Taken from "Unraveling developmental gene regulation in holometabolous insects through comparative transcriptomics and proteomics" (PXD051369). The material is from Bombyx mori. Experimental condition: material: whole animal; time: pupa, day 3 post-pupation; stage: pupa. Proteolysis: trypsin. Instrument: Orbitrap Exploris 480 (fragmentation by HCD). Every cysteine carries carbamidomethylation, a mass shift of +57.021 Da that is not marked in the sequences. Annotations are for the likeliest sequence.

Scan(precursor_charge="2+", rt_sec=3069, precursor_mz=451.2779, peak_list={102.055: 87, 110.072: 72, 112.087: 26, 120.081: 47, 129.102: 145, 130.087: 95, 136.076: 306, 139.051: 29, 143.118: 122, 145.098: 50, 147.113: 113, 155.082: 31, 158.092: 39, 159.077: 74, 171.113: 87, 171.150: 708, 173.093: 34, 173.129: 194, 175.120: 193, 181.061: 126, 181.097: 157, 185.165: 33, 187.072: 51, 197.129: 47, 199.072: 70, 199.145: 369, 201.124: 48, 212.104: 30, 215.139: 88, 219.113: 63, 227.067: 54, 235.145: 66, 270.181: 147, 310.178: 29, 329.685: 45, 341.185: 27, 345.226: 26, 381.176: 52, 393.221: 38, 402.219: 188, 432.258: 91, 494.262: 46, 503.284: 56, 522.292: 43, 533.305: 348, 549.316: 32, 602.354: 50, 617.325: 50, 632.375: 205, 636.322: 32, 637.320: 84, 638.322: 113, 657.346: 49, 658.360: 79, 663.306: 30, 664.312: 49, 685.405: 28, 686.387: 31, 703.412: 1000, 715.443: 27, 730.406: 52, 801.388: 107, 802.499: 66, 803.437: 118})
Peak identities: {"y1 +R": 175.12, "y3 +IG": 345.23, "y4 +S": 432.26, "y5 +T": 533.31, "y6 +V": 632.38, "y7 +A": 703.41, "b2 +VV": 199.15, "b3 +A": 270.18, "y1-17": 158.09, "y7-18": 685.41, "y7-17": 686.39, "a2": 171.15, "VA-28 internal": 143.12, "VA internal": 171.11, "VT-28 internal": 173.13, "VT internal": 201.12, "immonium R-17": 112.09}
Candidates, best first:
  VVAVTSIGR [high, 99%]
Bonds covered: 6 of 8; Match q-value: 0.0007; Protein's organism: Bombyx mori